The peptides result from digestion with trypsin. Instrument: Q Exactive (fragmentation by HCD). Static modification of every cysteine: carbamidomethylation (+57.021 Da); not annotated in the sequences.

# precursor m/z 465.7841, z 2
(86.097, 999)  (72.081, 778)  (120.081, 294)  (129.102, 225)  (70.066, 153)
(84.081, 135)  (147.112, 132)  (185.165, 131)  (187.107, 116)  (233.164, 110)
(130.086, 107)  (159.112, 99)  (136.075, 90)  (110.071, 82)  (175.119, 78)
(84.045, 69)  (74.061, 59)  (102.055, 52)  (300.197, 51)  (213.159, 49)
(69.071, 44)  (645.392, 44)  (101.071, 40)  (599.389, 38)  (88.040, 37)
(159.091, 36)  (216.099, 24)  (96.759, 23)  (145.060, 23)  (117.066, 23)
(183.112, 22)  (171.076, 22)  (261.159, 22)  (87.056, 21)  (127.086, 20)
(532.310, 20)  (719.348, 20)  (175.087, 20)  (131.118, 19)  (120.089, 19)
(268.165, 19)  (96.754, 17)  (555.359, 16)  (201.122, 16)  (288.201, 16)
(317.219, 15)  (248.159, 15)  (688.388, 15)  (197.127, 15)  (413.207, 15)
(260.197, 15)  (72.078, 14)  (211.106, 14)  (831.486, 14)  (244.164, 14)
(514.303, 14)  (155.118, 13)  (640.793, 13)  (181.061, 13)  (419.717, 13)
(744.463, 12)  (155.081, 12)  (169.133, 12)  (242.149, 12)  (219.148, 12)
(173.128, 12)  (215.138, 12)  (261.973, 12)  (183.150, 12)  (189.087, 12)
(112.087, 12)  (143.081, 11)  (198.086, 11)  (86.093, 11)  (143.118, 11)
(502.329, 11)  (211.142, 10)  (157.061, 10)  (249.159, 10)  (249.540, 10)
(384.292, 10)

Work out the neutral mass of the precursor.
Evaluating 2 × (m/z − 1.00728) gives 929.554 Da.

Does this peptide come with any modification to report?
No, none to report.

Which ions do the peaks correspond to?
147.11 → y1+
317.22 → y3+
532.31 → y5+
645.39 → y6+
744.46 → y7+
831.49 → y8+
187.11 → b2+
129.10 → y1-H2O+
130.09 → y1-NH3+
300.20 → y3-NH3+
201.12 → y4-NH3++
514.30 → y5-H2O+
268.17 → b3-H2O+
159.11 → a2+
185.17 → internal VI-CO
198.09 → internal NT-H2O
213.16 → internal VI
216.10 → internal NT
72.08 → Imm-V
74.06 → Imm-T
84.08 → Imm-K-NH3
86.10 → Imm-L/I
87.06 → Imm-N

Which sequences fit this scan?
VSVINTAVK
ID confidence: almost certain
Close rivals: none found

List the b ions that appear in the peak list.
b2.

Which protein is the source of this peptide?
Serine/threonine protein phosphatase 2A regulatory subunit (TRIADDRAFT_57312, B3RZ35, Trichoplax adhaerens), residues 87 to 95.